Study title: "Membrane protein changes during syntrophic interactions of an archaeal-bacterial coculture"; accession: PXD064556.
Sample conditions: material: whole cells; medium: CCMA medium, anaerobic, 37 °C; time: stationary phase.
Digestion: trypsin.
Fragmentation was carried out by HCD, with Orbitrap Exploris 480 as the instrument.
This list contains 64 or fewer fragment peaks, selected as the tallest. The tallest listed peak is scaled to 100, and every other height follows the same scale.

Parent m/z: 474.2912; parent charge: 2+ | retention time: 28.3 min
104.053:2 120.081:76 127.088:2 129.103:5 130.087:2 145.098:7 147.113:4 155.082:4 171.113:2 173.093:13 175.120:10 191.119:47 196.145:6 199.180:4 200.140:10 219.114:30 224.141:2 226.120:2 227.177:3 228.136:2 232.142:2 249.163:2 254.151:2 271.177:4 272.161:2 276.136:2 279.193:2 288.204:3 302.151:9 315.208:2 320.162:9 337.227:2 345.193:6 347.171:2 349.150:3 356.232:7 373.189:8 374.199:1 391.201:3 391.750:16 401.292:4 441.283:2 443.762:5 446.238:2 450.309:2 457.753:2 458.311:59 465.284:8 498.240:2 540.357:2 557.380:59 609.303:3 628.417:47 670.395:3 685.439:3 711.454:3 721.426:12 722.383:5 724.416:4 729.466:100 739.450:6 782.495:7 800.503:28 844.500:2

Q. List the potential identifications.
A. FATAVGLLR (99%)

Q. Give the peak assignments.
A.
175.120	y1
288.204	y2
401.292	y3
458.311	y4
557.380	y5
279.193	y5^2+
628.417	y6
729.466	y7
800.503	y8
219.114	b2
320.162	b3
391.201	b4
271.177	y2-NH3
441.283	y4-NH3
540.357	y5-NH3
711.454	y7-H2O
356.232	y7-H2O^2+
782.495	y8-H2O
391.750	y8-H2O^2+
302.151	b3-H2O
373.189	b4-H2O
191.119	a2
465.284	parent-H2O^2+
145.098	internal AT-CO
155.082	internal AT-H2O
171.113	internal AV
173.093	internal AT
199.180	internal LL-CO
227.177	internal LL
228.136	internal AVG
254.151	internal TAV-H2O
272.161	internal TAV
120.081	immonium F

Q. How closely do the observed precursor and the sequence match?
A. The theoretical m/z is 474.2873, which gives an error of +8.3 ppm.